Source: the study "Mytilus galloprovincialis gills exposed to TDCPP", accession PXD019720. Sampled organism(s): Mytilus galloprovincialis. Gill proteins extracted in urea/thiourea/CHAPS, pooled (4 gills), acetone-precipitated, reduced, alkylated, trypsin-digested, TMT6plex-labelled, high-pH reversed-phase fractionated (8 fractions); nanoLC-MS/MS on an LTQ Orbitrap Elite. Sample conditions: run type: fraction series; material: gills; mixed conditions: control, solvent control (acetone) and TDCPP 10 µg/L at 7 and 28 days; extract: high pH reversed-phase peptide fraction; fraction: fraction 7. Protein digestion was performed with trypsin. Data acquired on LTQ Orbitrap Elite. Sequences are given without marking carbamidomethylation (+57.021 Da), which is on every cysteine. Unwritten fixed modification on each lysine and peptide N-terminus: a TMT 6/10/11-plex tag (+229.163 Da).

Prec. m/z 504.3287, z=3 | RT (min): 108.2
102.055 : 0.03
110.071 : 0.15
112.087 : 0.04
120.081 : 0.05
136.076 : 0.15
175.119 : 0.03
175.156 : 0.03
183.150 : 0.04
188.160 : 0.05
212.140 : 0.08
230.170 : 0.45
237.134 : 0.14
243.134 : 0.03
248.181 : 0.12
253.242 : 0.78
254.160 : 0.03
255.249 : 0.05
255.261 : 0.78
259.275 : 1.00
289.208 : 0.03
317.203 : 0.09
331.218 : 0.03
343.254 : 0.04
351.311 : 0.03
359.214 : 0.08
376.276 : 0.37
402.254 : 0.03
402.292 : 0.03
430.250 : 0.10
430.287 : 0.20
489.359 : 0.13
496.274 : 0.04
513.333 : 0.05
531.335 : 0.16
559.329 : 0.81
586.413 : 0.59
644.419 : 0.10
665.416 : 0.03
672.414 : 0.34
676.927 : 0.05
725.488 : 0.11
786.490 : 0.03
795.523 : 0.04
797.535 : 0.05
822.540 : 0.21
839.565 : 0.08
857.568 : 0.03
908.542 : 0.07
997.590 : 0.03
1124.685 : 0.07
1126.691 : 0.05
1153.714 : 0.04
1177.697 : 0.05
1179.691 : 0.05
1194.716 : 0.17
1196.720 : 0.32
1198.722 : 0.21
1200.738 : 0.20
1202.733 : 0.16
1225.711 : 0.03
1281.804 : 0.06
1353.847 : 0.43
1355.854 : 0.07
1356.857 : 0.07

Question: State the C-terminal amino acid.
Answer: Lysine (K).

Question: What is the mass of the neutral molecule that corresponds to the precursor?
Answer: It is 1509.964 Da, since (m/z − 1.00728) × 3 gives that value.

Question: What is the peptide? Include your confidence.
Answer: SLEIPRPIK
Confidence in the match: confident

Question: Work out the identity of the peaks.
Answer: {"376.28": "y1", "489.36": "y2", "586.41": "y3", "839.57": "y5", "317.20": "b1", "430.29": "b2", "559.33": "b3", "672.41": "b4", "725.49": "y4-NH3", "822.54": "y5-NH3", "908.54": "b6-NH3", "289.21": "a1", "402.29": "a2", "531.34": "a3", "644.42": "a4", "102.06": "imm. E", "112.09": "imm. R-NH3", "230.17": "tag ion"}

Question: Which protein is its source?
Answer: Splicing factor U2AF subunit (MGAL_10B034393, A0A8B6BYF1), residues 386 to 394.